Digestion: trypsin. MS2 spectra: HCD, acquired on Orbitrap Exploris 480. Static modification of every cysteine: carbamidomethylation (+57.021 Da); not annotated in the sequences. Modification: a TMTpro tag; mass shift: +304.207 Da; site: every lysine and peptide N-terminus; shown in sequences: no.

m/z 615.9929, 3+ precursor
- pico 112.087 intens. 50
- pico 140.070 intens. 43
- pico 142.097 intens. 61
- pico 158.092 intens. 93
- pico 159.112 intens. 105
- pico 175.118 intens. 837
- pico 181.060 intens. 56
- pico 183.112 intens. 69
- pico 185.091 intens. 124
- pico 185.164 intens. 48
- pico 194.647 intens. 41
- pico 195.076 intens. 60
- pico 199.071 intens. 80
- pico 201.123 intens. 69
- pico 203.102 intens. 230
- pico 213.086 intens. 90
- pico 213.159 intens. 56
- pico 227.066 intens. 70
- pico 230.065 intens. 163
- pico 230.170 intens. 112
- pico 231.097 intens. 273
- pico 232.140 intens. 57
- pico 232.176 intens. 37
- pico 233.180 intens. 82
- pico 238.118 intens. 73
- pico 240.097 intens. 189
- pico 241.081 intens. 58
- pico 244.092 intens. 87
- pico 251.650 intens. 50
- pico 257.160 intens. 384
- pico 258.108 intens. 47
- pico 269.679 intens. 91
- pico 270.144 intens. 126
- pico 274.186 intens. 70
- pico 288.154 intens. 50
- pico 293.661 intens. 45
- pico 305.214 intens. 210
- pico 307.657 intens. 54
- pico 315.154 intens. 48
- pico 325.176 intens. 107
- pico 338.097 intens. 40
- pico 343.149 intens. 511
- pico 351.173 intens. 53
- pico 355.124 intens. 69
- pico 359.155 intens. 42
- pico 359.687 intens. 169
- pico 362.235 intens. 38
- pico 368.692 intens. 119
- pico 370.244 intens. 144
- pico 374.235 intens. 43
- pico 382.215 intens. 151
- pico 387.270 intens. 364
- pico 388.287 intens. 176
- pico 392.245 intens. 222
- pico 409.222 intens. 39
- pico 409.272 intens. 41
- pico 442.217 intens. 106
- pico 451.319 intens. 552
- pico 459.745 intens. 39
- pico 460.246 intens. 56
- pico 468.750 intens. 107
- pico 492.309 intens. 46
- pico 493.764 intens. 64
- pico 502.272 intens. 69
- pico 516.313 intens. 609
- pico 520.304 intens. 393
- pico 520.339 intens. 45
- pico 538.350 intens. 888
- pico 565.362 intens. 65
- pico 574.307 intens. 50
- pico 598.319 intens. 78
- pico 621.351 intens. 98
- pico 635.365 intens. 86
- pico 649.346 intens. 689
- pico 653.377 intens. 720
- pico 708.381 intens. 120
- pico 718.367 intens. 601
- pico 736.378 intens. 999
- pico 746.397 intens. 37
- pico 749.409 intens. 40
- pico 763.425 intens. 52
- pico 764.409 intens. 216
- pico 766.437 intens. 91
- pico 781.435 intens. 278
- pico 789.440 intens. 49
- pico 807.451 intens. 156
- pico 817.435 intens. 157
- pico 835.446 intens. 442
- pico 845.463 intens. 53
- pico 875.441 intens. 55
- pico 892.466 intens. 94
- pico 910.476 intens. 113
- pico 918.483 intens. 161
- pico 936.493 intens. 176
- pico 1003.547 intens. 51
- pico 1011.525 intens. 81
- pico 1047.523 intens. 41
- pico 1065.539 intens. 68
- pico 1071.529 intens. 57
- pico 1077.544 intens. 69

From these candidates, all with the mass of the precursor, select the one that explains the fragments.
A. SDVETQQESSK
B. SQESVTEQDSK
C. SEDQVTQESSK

SQESVTEQDSK, option B.

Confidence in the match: 99%
Peaks accounted for: 736.378 (b4) | 538.350 (y2) | 653.377 (y3) | 649.346 (b3) | 718.367 (b4-H2O) | 451.319 (y1) | 835.446 (b5) | 520.304 (b2) | 781.435 (y4) | 231.097 (internal-TE) | 203.102 (internal-TE-CO) | 392.245 (b1) | 764.409 (y4-NH3) | 305.214 (cleaved tag) | 240.097 (internal-QE-H2O) | 936.493 (b6) | 918.483 (b6-H2O) | 817.435 (b5-H2O) | 807.451 (a5) | 382.215 (y4-H2O++) | 270.144 (internal-SVT-H2O) | 708.381 (a4) | 910.476 (y5) | 621.351 (a3) | 892.466 (y5-H2O) | 269.679 (y2++) | 213.086 (internal-TE-H2O) | 244.092 (internal-QD) | 635.365 (y3-H2O) | 1011.525 (y6) | 201.123 (internal-VT) | 183.112 (internal-VT-H2O) | 1065.539 (b7) | 763.425 (y4-H2O) | 288.154 (internal-SVT) | 258.108 (internal-QE) | 492.309 (a2) | 520.339 (y2-H2O) | 359.155 (internal-TEQ) | 1047.523 (b7-H2O)